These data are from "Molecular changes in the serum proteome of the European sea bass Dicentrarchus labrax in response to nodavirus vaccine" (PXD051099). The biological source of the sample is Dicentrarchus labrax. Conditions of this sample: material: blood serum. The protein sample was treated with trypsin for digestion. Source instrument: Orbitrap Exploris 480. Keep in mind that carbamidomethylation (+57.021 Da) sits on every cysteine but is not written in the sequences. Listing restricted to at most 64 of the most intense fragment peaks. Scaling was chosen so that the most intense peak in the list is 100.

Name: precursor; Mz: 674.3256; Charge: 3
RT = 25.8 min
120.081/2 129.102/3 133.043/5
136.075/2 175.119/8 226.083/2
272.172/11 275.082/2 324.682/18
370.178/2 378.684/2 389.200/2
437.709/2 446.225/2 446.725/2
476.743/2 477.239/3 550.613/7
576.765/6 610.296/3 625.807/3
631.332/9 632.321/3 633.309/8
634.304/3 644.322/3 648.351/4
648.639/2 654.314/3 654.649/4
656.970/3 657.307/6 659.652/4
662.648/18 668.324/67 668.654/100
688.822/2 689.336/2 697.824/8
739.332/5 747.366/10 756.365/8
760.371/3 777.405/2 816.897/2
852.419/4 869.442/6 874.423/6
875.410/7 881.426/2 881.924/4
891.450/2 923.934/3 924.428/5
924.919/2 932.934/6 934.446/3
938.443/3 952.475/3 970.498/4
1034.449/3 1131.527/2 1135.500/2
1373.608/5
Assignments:
y1: 175.119
y2: 272.172
y5: 648.351
y5^2: 324.682
y6: 777.405
y6^2: 389.200
y7: 891.450
y7^2: 446.225
y9^2: 576.765
y10^2: 633.309
y11^2: 697.824
y12^2: 747.366
y13^3: 550.613
b6: 756.365
b6^2: 378.684
b7: 869.442
b8: 970.498
b11: 1373.608
b14^2: 875.410
b15^2: 923.934
y5-NH3: 631.332
y6-NH3: 760.371
y7-NH3: 874.423
y7-NH3^2: 437.709
y8-NH3: 1034.449
y9-NH3: 1135.500
y11-H2O^2: 688.822
y13-NH3^2: 816.897
y14-NH3^2: 881.426
y15-NH3^2: 938.443
b2-NH3: 226.083
b5-NH3: 610.296
b6-NH3: 739.332
b6-NH3^2: 370.178
b7-NH3: 852.419
b8-H2O: 952.475
b8-H2O^2: 476.743
b8-NH3^2: 477.239
precursor-H2O^3: 668.324
precursor-NH3^3: 668.654
CN internal: 275.082
imm. C(cam): 133.043
imm. Y: 136.075
y14-NH3^2 iso1: 881.924
b15^2 iso1: 924.428
Matches:
1. QNERVEITCNEGYRPR (confidence 99%)
Modified residues: only the fixed ones; Molecular formula: C82H133N29O29S; Calculated monoisotopic mass: 2019.9545 Da; Precursor error: +0.2 ppm; Share of listed intensity explained: 83%; Bonds covered: 11 of 15; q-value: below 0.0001; Protein: Sushi domain-containing protein (A0A8C4NNZ1); Protein positions: 635-650